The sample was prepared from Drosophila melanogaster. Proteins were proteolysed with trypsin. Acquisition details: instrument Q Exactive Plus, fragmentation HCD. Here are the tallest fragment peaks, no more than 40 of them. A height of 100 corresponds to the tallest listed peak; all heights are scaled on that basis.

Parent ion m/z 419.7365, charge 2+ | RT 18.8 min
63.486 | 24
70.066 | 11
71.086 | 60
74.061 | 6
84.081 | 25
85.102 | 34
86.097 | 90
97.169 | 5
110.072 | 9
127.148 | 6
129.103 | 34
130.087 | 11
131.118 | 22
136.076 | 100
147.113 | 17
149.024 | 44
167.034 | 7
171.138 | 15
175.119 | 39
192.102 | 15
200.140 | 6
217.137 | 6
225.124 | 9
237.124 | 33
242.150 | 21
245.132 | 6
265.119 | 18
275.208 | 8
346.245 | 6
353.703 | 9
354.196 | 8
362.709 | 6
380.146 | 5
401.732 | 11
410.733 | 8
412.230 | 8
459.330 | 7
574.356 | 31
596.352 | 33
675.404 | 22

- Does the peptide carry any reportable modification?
  No, none to report.

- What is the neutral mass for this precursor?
  That works out to 837.458 Da: (m/z − 1.00728) × 2.

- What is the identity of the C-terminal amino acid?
  Lysine, symbol K.

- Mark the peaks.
  imm(T) at 74.061, imm(K-17) at 84.081, imm(L/I) at 86.097, y_1-18 at 129.103, y_1-17 at 130.087, imm(Y) at 136.076, y_1 at 147.113, int(AK) at 200.140, a_2 at 237.124, b_2 at 265.119, y_2 at 275.208, y_3 at 346.245, b_3 at 380.146, p-18(2+) at 410.733, y_4 at 459.330, y_5 at 574.356, y_6 at 675.404

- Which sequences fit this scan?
  * YTDLAKK	99%

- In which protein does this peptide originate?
  Golgin-245 (Golgin245, Q9W1R3), residues 166 to 172.

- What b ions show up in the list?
  b2 and b3.

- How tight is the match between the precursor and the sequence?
  m/z (calc) = 419.7371; error = -1.4 ppm.

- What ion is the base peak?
  The ion imm(Y) accounts for m/z 136.076: the immonium ion of tyrosine.